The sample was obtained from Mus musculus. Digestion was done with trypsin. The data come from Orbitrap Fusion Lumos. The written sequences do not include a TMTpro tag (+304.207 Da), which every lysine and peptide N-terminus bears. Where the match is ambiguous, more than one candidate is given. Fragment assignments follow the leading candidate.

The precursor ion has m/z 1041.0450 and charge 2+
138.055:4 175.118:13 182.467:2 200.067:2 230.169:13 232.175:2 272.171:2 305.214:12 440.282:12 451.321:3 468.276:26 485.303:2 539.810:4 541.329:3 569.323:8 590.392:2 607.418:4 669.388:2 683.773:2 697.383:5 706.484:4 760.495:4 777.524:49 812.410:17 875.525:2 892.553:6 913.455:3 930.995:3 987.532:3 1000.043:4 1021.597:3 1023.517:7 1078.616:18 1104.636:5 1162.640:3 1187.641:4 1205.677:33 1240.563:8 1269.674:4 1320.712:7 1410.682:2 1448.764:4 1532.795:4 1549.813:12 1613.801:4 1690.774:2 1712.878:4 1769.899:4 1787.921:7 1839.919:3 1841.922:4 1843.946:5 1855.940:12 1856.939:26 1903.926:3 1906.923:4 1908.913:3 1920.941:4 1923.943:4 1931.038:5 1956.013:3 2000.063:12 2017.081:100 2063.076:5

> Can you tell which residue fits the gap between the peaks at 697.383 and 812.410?
The gap equals 115.027 and corresponds to aspartate (D), which has a residue mass of 115.027.

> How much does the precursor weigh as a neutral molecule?
Multiplying (m/z − 1.00728) by 2 gives a neutral mass of 2080.075 Da.

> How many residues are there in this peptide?
Residues: 12.

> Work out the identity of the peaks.
- 175.118: y1
- 607.418: y2
- 706.484: y3
- 777.524: y4
- 892.553: y5
- 1021.597: y6
- 1269.674: y8
- 1613.801: y11
- 468.276: b1
- 569.323: b2
- 697.383: b3
- 812.410: b4
- 913.455: b5
- 590.392: y2-NH3
- 760.495: y4-NH3
- 875.525: y5-NH3
- 1104.636: y7-CH4SO
- 1205.677: y8-CH4SO
- 1320.712: y9-CH4SO
- 1448.764: y10-CH4SO
- 1549.813: y11-CH4SO
- 1240.563: b8-CH4SO
- 440.282: a1
- 541.329: a2
- 669.388: a3
- 305.214: cleaved tag

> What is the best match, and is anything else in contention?
1. YTQDTM(+15.99)EDAVKR: 0.99

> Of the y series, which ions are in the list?
y1, y2, y3, y4, y5, y6, y8 and y11.

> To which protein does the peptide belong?
von Willebrand factor A domain-containing protein 5A (Vwa5a, Q99KC8), residues 345 to 356.

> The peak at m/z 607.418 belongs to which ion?
m/z 607.418: y2, the last 2 residues (KR), charge 1+.

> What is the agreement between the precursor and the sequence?
Calculated m/z 1041.0451 implies an error of -0.1 ppm.